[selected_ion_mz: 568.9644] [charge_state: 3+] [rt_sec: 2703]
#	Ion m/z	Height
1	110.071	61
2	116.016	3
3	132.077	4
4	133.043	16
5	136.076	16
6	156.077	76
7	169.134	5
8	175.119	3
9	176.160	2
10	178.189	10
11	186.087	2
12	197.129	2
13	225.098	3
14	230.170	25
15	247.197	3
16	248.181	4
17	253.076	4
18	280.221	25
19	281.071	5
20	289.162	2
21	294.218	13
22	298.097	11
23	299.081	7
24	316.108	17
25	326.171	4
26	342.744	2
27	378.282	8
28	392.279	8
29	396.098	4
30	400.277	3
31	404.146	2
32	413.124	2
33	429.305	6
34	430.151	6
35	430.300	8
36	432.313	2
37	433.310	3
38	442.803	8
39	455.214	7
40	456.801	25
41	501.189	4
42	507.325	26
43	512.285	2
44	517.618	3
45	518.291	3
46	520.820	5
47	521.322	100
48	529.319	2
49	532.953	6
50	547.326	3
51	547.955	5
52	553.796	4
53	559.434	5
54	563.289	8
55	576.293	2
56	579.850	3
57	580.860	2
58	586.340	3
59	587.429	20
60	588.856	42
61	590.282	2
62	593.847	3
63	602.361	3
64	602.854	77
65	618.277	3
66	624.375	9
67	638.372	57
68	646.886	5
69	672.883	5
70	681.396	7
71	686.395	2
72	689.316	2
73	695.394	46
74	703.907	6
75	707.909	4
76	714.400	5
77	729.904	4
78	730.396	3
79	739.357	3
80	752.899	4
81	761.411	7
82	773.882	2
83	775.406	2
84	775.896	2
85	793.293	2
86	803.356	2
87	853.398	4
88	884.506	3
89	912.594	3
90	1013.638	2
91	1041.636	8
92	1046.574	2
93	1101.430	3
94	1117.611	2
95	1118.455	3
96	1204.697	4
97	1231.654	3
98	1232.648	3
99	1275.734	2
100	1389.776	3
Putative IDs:
#1 (tmt)-K(tmt)PVEEYANC(cam)H | confident, 99%
Modifications: a TMT 6/10/11-plex tag on the N-terminus, a TMT 6/10/11-plex tag on K1 and carbamidomethylation on C9; Error: +0.4 ppm; Intensity explained: 67%; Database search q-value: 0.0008; From protein: Serotransferrin (TF, P02787); Location: 588-597; Observed mass: 1703.871 Da; Order not shown by the fragments: none
Explained peaks: 521.322 -> b_5++, 602.854 -> b_6++, 156.077 -> y_1, 110.071 -> H immonium, 638.372 -> b_7++, 695.394 -> b_8++, 456.801 -> b_4++, 230.170 -> cleaved tag, 587.429 -> b_1, 316.108 -> y_2, 136.076 -> Y immonium, 133.043 -> C(cam) immonium, 294.218 -> b_1++, 298.097 -> y_2-H2O, 1041.636 -> b_5, 563.289 -> prec-NH3+++, 392.279 -> b_3++, 455.214 -> internal-PVEE, 430.151 -> y_3, 559.434 -> a_1, 169.134 -> internal-PV-CO, 501.189 -> y_4, 326.171 -> internal-PVE, 1204.697 -> b_6, 1118.455 -> y_9, 912.594 -> b_4, 1101.430 -> y_9-NH3, 618.277 -> internal-PVEEY, 1389.776 -> b_8, 593.847 -> b_6-H2O++, 413.124 -> y_3-NH3, 1275.734 -> b_7, 686.395 -> b_8-H2O++, 342.744 -> b_2++, 186.087 -> internal-AN, 197.129 -> internal-PV, 689.316 -> internal-PVEEYA, 1013.638 -> a_5, 775.406 -> b_9++, 793.293 -> y_6

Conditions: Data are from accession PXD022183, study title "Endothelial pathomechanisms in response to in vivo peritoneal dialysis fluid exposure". Sampled organism(s): Homo sapiens. Proteolysis: trypsin. Mass spectrometer Q Exactive, fragmentation HCD.